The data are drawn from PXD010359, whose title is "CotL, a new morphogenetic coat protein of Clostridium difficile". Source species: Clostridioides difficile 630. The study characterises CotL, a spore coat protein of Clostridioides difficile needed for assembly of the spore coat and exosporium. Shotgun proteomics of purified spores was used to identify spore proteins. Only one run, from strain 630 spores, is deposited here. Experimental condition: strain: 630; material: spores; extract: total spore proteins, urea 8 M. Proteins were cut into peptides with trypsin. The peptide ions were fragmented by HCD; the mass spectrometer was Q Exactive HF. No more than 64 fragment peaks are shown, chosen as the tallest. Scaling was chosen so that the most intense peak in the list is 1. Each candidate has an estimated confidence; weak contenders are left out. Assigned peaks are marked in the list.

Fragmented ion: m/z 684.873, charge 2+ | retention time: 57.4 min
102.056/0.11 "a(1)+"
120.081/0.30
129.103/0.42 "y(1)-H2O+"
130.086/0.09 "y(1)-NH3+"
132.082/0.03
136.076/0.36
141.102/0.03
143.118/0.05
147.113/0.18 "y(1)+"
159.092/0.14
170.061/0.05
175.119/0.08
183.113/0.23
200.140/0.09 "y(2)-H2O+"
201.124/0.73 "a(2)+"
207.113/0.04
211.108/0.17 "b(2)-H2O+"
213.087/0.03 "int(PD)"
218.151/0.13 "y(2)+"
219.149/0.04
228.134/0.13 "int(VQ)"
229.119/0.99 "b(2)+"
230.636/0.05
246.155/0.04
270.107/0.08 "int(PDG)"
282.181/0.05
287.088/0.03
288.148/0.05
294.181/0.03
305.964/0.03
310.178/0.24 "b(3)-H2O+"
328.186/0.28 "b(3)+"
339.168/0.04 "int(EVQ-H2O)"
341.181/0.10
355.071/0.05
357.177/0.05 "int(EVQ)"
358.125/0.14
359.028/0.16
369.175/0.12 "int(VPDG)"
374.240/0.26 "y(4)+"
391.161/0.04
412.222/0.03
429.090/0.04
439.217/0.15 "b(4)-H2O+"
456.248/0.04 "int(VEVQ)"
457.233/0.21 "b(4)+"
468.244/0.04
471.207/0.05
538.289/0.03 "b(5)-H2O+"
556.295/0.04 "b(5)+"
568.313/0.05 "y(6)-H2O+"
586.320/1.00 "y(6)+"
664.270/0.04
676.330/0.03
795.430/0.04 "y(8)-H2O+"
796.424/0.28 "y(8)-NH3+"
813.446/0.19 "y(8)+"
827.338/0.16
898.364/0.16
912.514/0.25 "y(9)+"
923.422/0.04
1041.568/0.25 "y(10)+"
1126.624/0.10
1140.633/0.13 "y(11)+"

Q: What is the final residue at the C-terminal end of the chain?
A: Lysine, K.

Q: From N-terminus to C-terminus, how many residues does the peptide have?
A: 13 amino acid residues.

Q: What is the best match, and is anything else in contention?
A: EVVEVQVPDGVAK
Reliability: near certain
Close rivals: none

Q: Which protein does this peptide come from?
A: Transcription elongation factor GreA (greA, Q181F4), residues 139 to 151.

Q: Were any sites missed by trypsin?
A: None present.

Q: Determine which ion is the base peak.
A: At m/z 586.320 the ion is y(6)+, which denotes the last 6 residues (PDGVAK), charge 1+.

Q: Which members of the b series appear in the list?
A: b2, b3, b4 and b5.